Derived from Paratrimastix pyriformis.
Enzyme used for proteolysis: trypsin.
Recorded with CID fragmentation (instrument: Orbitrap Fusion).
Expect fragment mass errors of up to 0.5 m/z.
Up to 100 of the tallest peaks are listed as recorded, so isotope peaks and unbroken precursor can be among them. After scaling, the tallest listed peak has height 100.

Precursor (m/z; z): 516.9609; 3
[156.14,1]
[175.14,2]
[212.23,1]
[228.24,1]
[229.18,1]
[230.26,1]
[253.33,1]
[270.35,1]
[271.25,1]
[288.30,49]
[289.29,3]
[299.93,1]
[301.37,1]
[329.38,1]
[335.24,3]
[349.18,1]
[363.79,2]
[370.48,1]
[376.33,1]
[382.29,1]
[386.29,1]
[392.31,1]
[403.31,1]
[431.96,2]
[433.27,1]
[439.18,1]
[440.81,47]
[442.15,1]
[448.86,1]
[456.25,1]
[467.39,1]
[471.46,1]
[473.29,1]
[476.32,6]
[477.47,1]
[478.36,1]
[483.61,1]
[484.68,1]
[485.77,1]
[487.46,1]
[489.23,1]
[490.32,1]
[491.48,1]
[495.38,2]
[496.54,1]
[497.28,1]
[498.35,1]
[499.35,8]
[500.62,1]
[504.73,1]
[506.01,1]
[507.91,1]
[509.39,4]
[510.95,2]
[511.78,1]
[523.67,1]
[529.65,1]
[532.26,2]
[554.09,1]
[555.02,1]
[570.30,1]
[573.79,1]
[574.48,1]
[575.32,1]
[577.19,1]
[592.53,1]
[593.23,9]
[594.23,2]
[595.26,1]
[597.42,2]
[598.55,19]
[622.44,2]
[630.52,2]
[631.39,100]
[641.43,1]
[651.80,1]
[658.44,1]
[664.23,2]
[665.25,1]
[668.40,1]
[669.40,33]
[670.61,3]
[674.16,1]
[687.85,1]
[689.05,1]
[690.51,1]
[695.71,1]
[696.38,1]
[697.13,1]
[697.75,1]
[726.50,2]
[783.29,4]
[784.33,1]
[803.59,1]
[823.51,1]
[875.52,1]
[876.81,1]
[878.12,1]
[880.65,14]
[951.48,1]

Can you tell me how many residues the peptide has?
13 residues.

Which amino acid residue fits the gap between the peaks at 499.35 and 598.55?
Here the gap is 99.20, a match for valine (V) with its residue mass of 99.07.

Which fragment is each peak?
288.30,y2 +LR
669.40,y5 +HED
726.50,y6 +G
783.29,y7 +G
476.32,y9^2+ +AP
499.35,b3 +(+229.16)-VGL
598.55,b4 +V
880.65,b8
509.39,b9^2+ +H
631.39,b11^2+ +ED
622.44,b11-18^2+
440.81,y8^2+ or b8^2+
784.33,y7 M+1

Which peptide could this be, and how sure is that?
(+229.16)-VGLVAPGGHEDLR
P(correct): 0.99